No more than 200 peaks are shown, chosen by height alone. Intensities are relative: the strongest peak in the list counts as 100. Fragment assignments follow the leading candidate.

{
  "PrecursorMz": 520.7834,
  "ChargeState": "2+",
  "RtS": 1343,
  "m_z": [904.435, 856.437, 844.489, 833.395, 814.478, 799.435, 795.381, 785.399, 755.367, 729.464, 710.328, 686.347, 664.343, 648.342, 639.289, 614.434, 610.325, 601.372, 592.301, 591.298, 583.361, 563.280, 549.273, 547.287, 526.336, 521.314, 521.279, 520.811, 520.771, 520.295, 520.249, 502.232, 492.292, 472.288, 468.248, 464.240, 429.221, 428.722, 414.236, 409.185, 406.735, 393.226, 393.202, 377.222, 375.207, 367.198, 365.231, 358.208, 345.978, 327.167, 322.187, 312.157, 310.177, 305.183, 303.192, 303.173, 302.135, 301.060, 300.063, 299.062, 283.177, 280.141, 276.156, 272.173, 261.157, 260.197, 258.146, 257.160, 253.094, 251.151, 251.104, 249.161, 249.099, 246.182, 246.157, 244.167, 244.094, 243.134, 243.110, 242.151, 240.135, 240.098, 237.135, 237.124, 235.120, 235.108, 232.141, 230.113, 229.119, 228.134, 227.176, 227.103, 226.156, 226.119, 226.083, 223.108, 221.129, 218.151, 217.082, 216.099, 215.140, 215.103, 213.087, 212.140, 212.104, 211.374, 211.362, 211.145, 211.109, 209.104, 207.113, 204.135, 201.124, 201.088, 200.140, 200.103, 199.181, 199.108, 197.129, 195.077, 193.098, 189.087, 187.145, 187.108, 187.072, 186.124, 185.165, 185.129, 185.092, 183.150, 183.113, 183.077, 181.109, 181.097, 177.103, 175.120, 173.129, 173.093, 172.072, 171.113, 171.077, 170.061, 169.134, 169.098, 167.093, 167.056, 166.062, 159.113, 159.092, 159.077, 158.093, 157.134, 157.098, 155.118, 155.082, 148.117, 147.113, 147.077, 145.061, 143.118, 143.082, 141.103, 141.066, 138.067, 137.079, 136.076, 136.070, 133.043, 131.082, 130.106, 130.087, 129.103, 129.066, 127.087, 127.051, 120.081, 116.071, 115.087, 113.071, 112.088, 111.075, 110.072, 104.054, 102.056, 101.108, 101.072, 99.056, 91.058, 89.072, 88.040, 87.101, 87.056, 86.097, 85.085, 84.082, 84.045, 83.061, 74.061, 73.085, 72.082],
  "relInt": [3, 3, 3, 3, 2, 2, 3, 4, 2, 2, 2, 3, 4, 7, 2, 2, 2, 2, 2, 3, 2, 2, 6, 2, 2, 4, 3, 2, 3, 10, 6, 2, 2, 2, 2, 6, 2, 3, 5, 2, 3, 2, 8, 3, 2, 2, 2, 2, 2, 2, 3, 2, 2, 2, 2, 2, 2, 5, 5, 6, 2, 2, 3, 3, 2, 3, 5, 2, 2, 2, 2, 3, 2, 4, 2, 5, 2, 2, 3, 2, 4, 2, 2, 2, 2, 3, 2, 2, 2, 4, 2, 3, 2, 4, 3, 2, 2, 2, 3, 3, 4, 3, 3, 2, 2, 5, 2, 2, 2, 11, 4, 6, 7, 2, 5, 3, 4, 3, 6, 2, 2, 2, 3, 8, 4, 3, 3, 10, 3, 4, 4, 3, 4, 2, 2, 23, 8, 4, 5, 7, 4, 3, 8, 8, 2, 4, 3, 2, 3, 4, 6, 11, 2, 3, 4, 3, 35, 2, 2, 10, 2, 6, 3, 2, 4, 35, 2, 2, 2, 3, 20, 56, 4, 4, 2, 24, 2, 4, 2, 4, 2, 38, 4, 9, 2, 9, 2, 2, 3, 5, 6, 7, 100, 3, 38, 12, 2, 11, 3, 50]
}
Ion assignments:
m/z 72.08: V immonium
m/z 73.09: V immonium iso1
m/z 84.08: K-NH3 immonium
m/z 85.09: K-NH3 immonium iso1
m/z 86.10: L/I immonium
m/z 87.10: L/I immonium iso1
m/z 88.04: D immonium
m/z 101.11: K immonium
m/z 104.05: M immonium
m/z 110.07: H immonium
m/z 111.08: H immonium iso1
m/z 129.10: y1-H2O
m/z 130.09: y1-NH3
m/z 130.11: y1-H2O iso1
m/z 147.11: y1
m/z 148.12: y1 iso1
m/z 157.13: a2
m/z 185.13: b2
m/z 246.18: y2
m/z 280.14: int. AAH
m/z 365.23: a4
m/z 377.22: y3
m/z 393.20: y7 2+
m/z 393.23: b4
m/z 409.19: int. HVGD
m/z 428.72: y8 2+
m/z 429.22: y8 2+ iso1
m/z 464.24: y9 2+
m/z 492.29: b5
m/z 549.27: y5
m/z 648.34: y6
m/z 664.34: b7
m/z 785.40: y7
m/z 795.38: b8
m/z 856.44: y8
Hits: {"IAAHVGDMVK": "confident"}
Mods: none
Formula: C45H77N13O13S
Monoisotopic mass: 1039.5485 Da
Precursor error: +3.6 ppm
Backbone bonds with an ion: 8 of 9
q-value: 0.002
Neutral mass: 1039.552 Da
Residues the ladder does not order: G6-D7

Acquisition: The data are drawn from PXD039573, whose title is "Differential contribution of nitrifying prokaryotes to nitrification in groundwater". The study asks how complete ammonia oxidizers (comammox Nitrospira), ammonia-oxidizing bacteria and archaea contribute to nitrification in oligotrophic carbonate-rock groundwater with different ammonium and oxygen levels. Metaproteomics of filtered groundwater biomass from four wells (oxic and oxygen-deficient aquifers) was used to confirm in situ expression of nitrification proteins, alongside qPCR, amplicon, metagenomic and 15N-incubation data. The sample: material: groundwater filter biomass (0.2 µm); setting: karstic carbonate rock aquifer groundwater; extract: phenol-chloroform protein extract, in-gel tryptic digest. Enzymatic digestion was performed using trypsin. Run on Q Exactive HF, fragmented with HCD.